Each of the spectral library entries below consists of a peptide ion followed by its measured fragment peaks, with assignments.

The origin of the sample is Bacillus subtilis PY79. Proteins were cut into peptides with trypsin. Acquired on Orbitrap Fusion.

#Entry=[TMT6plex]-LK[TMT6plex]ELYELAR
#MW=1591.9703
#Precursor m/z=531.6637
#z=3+
M/Z|I|Annotation
110.072|77|
120.081|111|
136.076|37|Imm-Y
158.093|27|y1-NH3
175.119|98|y1
176.160|23|
184.072|52|
230.171|171|whole tag
248.182|42|
259.268|600|
315.260|29|a1
329.240|26|
343.255|24|b1
359.242|43|y3
376.277|108|
386.261|28|
400.277|24|
433.299|28|
475.345|70|
513.362|32|
533.331|42|
546.383|47|
590.352|307|
612.405|31|
642.405|118|
651.349|34|y5
672.519|25|a2
700.514|32|b2
702.397|37|
709.425|212|
737.421|363|
764.434|42|y6
780.463|49|
801.560|48|a3
808.458|136|
813.598|41|
829.558|107|b3
893.477|29|y7
914.647|29|a4
930.567|74|
942.641|118|b4
976.664|54|
1043.653|32|
1076.617|43|
1077.711|49|a5
1093.608|24|
1105.716|135|b5
1139.730|67|
1205.691|23|
1206.754|89|a6
1213.758|43|
1234.742|389|b6
1240.772|25|
1250.741|61|y8
1260.709|48|
1268.763|119|
1276.729|133|
1278.724|142|
1319.835|30|a7
1347.833|102|b7
1363.818|67|
1434.853|595|
1463.855|22|
1592.982|1000|precursor
Confidence: confident

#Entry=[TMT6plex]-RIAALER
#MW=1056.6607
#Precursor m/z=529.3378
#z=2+
M/Z|I|Annotation
110.071|11|
112.087|15|Imm-R-NH3
115.087|18|
116.071|13|
158.092|20|y1-NH3
159.133|13|
175.119|189|y1
176.160|23|
226.119|11|
230.170|52|whole tag
248.181|20|
259.263|228|
269.125|16|
287.135|15|y2-NH3
315.264|15|
344.250|54|
369.246|21|b5-NH3++
376.276|13|
386.272|39|b1
441.762|37|
450.276|22|
450.775|30|
482.330|21|b2-NH3
488.284|11|y4
520.333|16|precursor-H2O++
553.367|53|b3-NH3
559.321|33|y5
570.394|11|b3
613.436|39|a4
624.405|128|b4-NH3
641.431|58|b4
672.406|99|y6
725.432|11|
726.426|21|
726.521|79|a5
737.489|72|b5-NH3
743.438|32|
754.516|57|b5
811.481|12|
828.506|12|
838.536|13|
839.515|17|
840.508|39|
855.563|156|a6
857.518|20|
865.494|13|
866.530|43|b6-NH3
882.518|80|
883.533|104|
883.557|44|b6
899.550|39|
901.569|148|
979.628|11|
997.637|136|
1015.648|87|
1022.633|24|
1040.644|697|
1057.670|1000|precursor
Confidence: confident

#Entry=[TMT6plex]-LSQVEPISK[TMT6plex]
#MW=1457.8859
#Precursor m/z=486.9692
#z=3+
M/Z|I|Annotation
101.071|19|Imm-Q
102.055|103|Imm-E
110.071|49|
120.081|31|
136.076|18|
175.119|22|
176.160|42|
181.097|14|
183.113|17|
183.149|230|internal-PI-CO
188.160|23|
209.079|13|
209.092|15|
211.144|34|internal-PI
230.170|339|whole tag
248.181|124|
259.265|724|
315.260|68|a1
319.218|15|
329.239|19|
343.255|161|b1
345.198|31|
374.224|27|
376.276|234|y1
386.261|15|
400.276|43|
402.292|22|a2
412.277|83|b2-H2O
429.303|57|
430.287|235|b2
445.298|25|y2-H2O
447.314|132|
459.314|42|
462.306|20|
463.309|911|y2
473.294|13|
489.361|14|
492.233|21|
512.341|37|
515.316|16|y7++
528.336|26|
530.351|207|a3
540.336|150|b3-H2O
557.345|19|
558.346|1000|b3
576.393|278|y3
586.376|14|
594.382|29|
597.357|14|
611.352|14|
612.393|37|
614.383|22|
623.349|38|
629.420|170|a4
640.389|19|b4-NH3
655.436|15|y4-H2O
657.415|407|b4
673.446|600|y4
758.463|94|a5
784.478|36|y5-H2O
786.458|301|b5
802.489|17|y5
815.465|16|
2136.169|26|
Confidence: confident

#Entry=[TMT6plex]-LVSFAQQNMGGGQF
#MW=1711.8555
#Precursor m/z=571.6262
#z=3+
M/Z|I|Annotation
101.071|64|Imm-Q
110.071|37|
120.081|406|Imm-F
136.076|57|
166.087|168|y1
175.119|39|
176.160|41|
186.088|35|
188.160|37|
200.104|38|
230.171|352|whole tag
231.114|66|
243.110|45|internal-GGQ
248.182|202|
259.268|1000|
277.119|108|y2-NH3
315.260|65|a1
343.255|173|b1
345.198|96|
354.142|42|
375.274|49|
376.277|331|
428.236|74|
430.287|59|
433.299|39|
442.324|171|b2
457.299|74|
458.282|134|
489.362|225|
511.346|125|b3-H2O
529.357|328|b3
543.387|79|
602.446|109|
610.288|49|
648.431|108|a4
658.415|158|b4-H2O
667.310|181|
676.425|486|b4
731.489|91|
747.463|390|b5
752.399|59|
764.489|48|
780.394|80|
849.415|97|
850.420|166|
867.426|100|
868.429|145|
870.584|42|
875.521|182|b6
898.579|39|
915.602|112|
943.636|50|
955.601|61|
983.537|84|
984.538|285|
998.643|65|
1003.580|73|b7
1026.638|61|
1069.680|87|
1077.572|51|
1110.121|46|
1110.555|77|
1555.893|50|
2061.107|135|
Confidence: confident